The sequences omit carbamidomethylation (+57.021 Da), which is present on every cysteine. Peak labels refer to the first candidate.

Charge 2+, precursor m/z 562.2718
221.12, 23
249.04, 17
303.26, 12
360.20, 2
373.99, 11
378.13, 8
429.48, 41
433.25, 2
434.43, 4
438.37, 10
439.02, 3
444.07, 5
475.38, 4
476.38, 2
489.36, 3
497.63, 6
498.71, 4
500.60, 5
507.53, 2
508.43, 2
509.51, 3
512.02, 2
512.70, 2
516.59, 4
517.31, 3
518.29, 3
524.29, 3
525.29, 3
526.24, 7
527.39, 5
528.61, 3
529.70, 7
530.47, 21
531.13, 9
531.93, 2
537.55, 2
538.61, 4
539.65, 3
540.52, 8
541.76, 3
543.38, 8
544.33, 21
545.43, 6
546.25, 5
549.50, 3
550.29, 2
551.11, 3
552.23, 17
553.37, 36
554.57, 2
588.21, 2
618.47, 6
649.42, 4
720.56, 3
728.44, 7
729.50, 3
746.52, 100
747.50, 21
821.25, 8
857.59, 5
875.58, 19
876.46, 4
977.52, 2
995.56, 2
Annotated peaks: 303.26 = y2; 746.52 = y7; 373.99 = y7^2+; 875.58 = y8; 438.37 = y8^2+; 249.04 = b2; 378.13 = b3; 821.25 = b8; 977.52 = b9; 728.44 = y7-H2O; 429.48 = y8-H2O^2+; 360.20 = b3-H2O; 221.12 = a2; 544.33 = b5-H2O or y5-H2O; 553.37 = p-H2O^2+; 747.50 = y7 13C; 876.46 = y8 13C
ID: TFEPSSGDRK
Confidence: confident
PTMs: none
Elemental formula: C47H74N14O18
Error: -1.3 ppm
Intensity explained: 62%
Cleavages seen: 4 of 9
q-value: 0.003
Source protein: Gasdermin-D (Gsdmd, Q9D8T2)
Protein positions: 240-249
Species: Mus musculus
Neutral mass: 1122.529 Da

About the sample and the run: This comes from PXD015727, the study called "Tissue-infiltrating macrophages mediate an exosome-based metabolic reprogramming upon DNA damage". The biological source of the sample is Mus musculus. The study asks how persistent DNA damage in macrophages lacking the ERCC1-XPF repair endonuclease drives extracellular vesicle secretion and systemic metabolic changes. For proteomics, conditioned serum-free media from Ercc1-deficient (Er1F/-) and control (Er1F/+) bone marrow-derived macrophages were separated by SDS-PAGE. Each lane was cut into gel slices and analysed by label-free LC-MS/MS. Recorded for this sample: run type: fraction series; material: bone marrow-derived macrophage conditioned medium; medium: serum-free medium; time: 24 hours culture; extract: SDS-PAGE gel slices, in-gel trypsin digest. The peptides result from digestion with trypsin. For these measurements the instrument was LTQ Orbitrap. Expect fragment mass errors of up to 0.5 m/z.